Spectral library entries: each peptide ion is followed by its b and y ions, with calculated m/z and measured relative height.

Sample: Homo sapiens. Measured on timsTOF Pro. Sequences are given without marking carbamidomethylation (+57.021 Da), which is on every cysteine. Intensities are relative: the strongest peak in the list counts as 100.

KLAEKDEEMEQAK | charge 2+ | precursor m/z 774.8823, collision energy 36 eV
442.266, 91 [b4] | 475.251, 94 [y4] | 606.292, 73 [y5] | 685.388, 100 [b6] | 735.334, 48 [y6] |
864.377, 67 [y7] | 1074.514, 66 [b9] | 1107.499, 79 [y9] | 1203.556, 85 [b10] | 1236.541, 63 [y10] |
1402.652, 51 [b12]

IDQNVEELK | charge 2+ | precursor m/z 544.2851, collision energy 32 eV
260.197, 44 [y2] | 357.177, 28 [b3] | 389.239, 43 [y3] | 471.220, 25 [b4] | 518.282, 37 [y4] |
617.350, 45 [y5] | 731.393, 100 [y6] | 828.373, 24 [b7] | 859.452, 24 [y7] | 974.479, 47 [y8]

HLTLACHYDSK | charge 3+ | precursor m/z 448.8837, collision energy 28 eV
234.145, 75 [y2] | 251.150, 100 [b2] | 349.172, 87 [y3] | 352.198, 63 [b3] | 405.166, 69 [y6(2+)] |
465.282, 70 [b4] | 512.235, 79 [y4] | 536.319, 64 [b5] | 547.750, 84 [y9(2+)] | 556.253, 54 [b9(2+)] |
649.294, 42 [y5] | 696.350, 77 [b6] | 809.325, 35 [y6] | 833.409, 70 [b7] | 880.362, 29 [y7] |
993.446, 55 [y8]

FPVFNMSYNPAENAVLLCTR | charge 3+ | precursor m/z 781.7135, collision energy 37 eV
344.197, 45 [b3] | 436.197, 73 [y3] | 491.265, 48 [b4] | 549.281, 100 [y4] | 662.365, 70 [y5] |
679.348, 88 [y12(2+)] | 736.349, 63 [b6] | 761.434, 62 [y6] | 832.471, 70 [y7] | 946.514, 60 [y8] |
986.444, 51 [b8] | 1075.556, 35 [y9] | 1100.487, 69 [b9]

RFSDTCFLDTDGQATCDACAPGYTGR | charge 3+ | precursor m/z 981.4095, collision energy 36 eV
333.188, 29 [y3] | 553.273, 38 [y5] | 614.248, 63 [y11(2+)] | 622.274, 61 [b10(2+)] | 650.326, 84 [y6] |
700.290, 100 [y13(2+)] | 708.298, 35 [b12(2+)] | 721.363, 42 [y7] | 764.319, 76 [y14(2+)] | 767.314, 26 [b6] |
772.328, 49 [b13(2+)] | 807.846, 46 [b14(2+)] | 858.370, 60 [b15(2+)] | 881.393, 40 [y8] | 900.867, 76 [y17(2+)] |
914.383, 41 [b7] | 952.431, 51 [y9] | 995.899, 84 [b17(2+)] | 1027.467, 31 [b8] | 1031.417, 58 [b18(2+)] |
1067.458, 7 [y10] | 1111.433, 61 [b19(2+)] | 1142.494, 20 [b9] | 1146.951, 39 [b20(2+)] | 1195.478, 63 [b21(2+)] |
1223.989, 24 [b22(2+)] | 1227.488, 41 [y11] | 1243.541, 27 [b10] | 1328.536, 37 [y12] | 1358.568, 38 [b11] |
1399.573, 43 [y13] | 1415.590, 31 [b12]